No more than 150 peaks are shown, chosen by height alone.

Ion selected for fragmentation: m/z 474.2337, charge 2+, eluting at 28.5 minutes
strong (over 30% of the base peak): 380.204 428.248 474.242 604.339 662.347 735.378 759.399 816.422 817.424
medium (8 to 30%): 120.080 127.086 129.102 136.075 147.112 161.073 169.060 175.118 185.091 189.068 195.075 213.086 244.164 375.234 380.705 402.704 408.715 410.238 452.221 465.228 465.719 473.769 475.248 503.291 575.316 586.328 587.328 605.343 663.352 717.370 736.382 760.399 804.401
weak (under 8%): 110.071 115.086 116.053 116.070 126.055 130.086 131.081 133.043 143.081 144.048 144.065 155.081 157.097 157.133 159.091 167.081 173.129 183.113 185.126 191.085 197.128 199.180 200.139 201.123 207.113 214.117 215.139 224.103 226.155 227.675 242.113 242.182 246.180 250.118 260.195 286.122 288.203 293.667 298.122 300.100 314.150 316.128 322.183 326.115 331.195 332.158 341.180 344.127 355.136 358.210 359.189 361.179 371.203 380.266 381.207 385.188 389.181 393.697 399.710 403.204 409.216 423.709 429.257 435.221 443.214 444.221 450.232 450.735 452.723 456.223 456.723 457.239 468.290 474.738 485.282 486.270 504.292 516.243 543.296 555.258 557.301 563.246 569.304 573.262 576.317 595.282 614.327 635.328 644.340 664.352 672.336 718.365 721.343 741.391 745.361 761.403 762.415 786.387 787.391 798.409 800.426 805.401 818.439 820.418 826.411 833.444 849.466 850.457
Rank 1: MGPSFPSPK, 0.99
Calculated mass: 946.4582 Da
Precursor error: -5.7 ppm
Intensity explained: 52%
Cleavages seen: 8 of 8
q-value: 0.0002
Protein match: Nectin-2 (NECTIN2, Q92692)
Position in protein: 89-97
Taxon: Homo sapiens
Precursor neutral mass: 946.453 Da
Order taken from the database: none
Peak annotations: 120.080 (imm(F)), 127.086 (GP-CO internal), 129.102 (y1-H2O), 130.086 (y1-NH3), 147.112 (y1), 155.081 (GP internal), 157.097 (PS-CO internal), 161.073 (a2), 167.081 (PS-H2O internal), 185.091 (PS internal), 189.068 (b2), 224.103 (GPS-H2O internal), 226.155 (y2-H2O), 242.113 (GPS internal), 244.164 (y2), 286.122 (b3), 314.150 (PSF-H2O internal), 331.195 (y3), 332.158 (PSF internal), 380.204 (y7++), 380.705 (y7++ 13C), 381.207 (y7++ 13C2), 389.181 (GPSF internal), 399.710 (y8-H2O++), 408.715 (y8++), 409.216 (y8++ 13C), 410.238 (y4-H2O), 428.248 (y4), 465.228 (parent-H2O++), 465.719 (parent-NH3++), 516.243 (PSFPS internal), 557.301 (y5-H2O), 575.316 (y5), 576.317 (y5 13C), 644.340 (y6-H2O), 662.347 (y6), 663.352 (y6 13C), 664.352 (y6 13C2), 741.391 (y7-H2O), 759.399 (y7), 760.399 (y7 13C), 761.403 (y7 13C2), 798.409 (y8-H2O), 816.422 (y8), 817.424 (y8 13C)

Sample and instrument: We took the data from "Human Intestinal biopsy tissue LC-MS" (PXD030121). Organism: Homo sapiens. Recorded for this sample: material: colon biopsy tissue; clinical group: severe ulcerative colitis; treatment: none (no infliximab history). enzyme=trypsin. The mass spectrometer used was Orbitrap Exploris 480, with HCD as the fragmentation method.